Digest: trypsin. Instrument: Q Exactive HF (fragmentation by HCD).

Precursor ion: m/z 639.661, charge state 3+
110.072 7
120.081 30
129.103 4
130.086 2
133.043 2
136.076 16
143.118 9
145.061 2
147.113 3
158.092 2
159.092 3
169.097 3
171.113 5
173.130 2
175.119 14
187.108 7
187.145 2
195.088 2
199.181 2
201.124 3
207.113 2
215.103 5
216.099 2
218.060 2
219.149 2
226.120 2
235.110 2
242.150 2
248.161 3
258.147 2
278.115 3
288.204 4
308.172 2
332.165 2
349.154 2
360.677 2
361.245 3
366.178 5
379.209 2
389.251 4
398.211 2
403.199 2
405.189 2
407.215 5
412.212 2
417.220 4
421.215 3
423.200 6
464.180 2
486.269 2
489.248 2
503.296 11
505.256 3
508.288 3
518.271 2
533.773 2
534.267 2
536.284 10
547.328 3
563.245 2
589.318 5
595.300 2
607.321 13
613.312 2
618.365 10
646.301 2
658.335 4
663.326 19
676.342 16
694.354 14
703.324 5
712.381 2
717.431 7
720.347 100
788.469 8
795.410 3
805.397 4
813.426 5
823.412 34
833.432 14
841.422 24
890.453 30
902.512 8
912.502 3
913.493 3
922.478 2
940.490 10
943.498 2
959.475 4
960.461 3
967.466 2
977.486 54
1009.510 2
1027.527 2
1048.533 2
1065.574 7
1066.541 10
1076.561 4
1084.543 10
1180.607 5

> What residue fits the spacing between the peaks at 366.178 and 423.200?
gap=57.022; residue=glycine (G); residue mass=57.021

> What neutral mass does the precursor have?
The neutral mass is 1915.961 Da, from (m/z − 1.00728) × 3.

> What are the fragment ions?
[(175.119, "y(1) +R"), (288.204, "y(2) +I"), (389.251, "y(3) +T"), (503.296, "y(4) +N"), (663.326, "y(5) +C[Carbamidomethyl]"), (332.165, "y(5)^2"), (720.347, "y(6) +G"), (360.677, "y(6)^2"), (833.432, "y(7) +L"), (417.220, "y(7)^2"), (890.453, "y(8) +G"), (977.486, "y(9) +S"), (489.248, "y(9)^2"), (1076.561, "y(10) +V"), (366.178, "b(3) +EVH"), (423.200, "b(4) +G"), (536.284, "b(5) +I"), (607.321, "b(6) +A"), (694.354, "b(7) +S"), (841.422, "b(8) +F"), (421.215, "b(8)^2"), (940.490, "b(9) +V"), (1027.527, "b(10) +S"), (1084.543, "b(11) +G"), (158.092, "y(1)-NH3"), (486.269, "y(4)-NH3"), (646.301, "y(5)-NH3"), (703.324, "y(6)-NH3"), (959.475, "y(9)-H2O"), (960.461, "y(9)-NH3"), (405.189, "b(4)-H2O"), (518.271, "b(5)-H2O"), (676.342, "b(7)-H2O"), (823.412, "b(8)-H2O"), (412.212, "b(8)-H2O^2"), (922.478, "b(9)-H2O"), (1009.510, "b(10)-H2O"), (505.256, "b(10)-H2O^2"), (1066.541, "b(11)-H2O"), (533.773, "b(11)-H2O^2"), (201.124, "a(2)"), (508.288, "a(5)"), (813.426, "a(8)"), (912.502, "a(9)"), (143.118, "int GI-CO"), (145.061, "int SG"), (169.097, "int VS-H2O"), (171.113, "int GI"), (187.108, "int VS"), (195.088, "int HG"), (207.113, "int SF-CO"), (216.099, "int NT"), (218.060, "int GC[Carbamidomethyl]"), (235.110, "int SF"), (242.150, "int GIA"), (258.147, "int SGL"), (308.172, "int HGI"), (379.209, "int HGIA"), (110.072, "immonium H"), (120.081, "immonium F"), (133.043, "immonium C(cam)")]

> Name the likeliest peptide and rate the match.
{"EVHGIASFVSGLGC[Carbamidomethyl]NTIR": "99%"}

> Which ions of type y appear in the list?
y1, y2, y3, y4, y5, y6, y7, y8, y9 and y10.

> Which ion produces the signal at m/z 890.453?
The ion y(8) accounts for m/z 890.453: the last 8 residues (GLGCNTIR), charge 1+.

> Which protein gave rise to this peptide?
Elastase 3 like isoform X1 (ela3l, A0A8M9QDY3), residues 230 to 247.